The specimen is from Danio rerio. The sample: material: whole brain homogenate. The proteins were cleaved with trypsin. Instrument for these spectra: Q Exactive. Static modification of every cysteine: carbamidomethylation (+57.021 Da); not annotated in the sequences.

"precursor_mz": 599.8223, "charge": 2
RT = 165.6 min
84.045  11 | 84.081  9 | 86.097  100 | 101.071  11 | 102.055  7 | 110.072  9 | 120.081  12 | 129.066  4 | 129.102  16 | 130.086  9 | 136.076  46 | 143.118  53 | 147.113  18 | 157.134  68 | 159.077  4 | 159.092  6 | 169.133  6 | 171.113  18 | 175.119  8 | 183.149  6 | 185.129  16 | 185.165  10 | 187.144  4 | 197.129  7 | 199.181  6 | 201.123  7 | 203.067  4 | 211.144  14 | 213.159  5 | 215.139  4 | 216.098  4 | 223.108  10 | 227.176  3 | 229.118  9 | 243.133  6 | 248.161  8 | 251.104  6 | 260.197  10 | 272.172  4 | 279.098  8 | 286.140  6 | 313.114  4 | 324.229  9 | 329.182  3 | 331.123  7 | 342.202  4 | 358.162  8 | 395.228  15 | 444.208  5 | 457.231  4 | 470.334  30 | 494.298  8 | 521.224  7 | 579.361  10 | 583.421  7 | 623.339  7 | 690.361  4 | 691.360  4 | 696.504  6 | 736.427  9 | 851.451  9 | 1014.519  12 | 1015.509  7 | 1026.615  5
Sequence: AIYDIEVFTK
Estimated confidence: 99%
Modifications: none
Elemental formula: C57H87N11O17
Calculated mass: 1197.6281 Da
Precursor error: +1.6 ppm
Intensity explained: 59%
Cleavages seen: 8 of 9
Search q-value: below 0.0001
Observed mass: 1197.630 Da
Fragment ions:
84.045 → imm. E-H2O
84.081 → imm. K-NH3
86.097 → imm. L/I
102.055 → imm. E
120.081 → imm. F
129.102 → y1-H2O
130.086 → y1-NH3
136.076 → imm. Y
147.113 → y1
157.134 → a2
185.129 → b2
201.123 → int DI-CO
215.139 → int IE-CO
229.118 → int DI
243.133 → int IE
248.161 → y2
251.104 → int YD-CO
279.098 → int YD
342.202 → int IEV
358.162 → int DIE
395.228 → y3
457.231 → int DIEV
494.298 → y4
521.224 → int YDIE
623.339 → y5
736.427 → y6
851.451 → y7
1014.519 → y8
Another precursor seems to contribute: AVDSQLLPLIK, 2+, precursor 598.87. Ions: b2 171.113, y2 260.197, b3 286.140, y4 470.334, y5 583.421, y6 696.504, y9 1026.615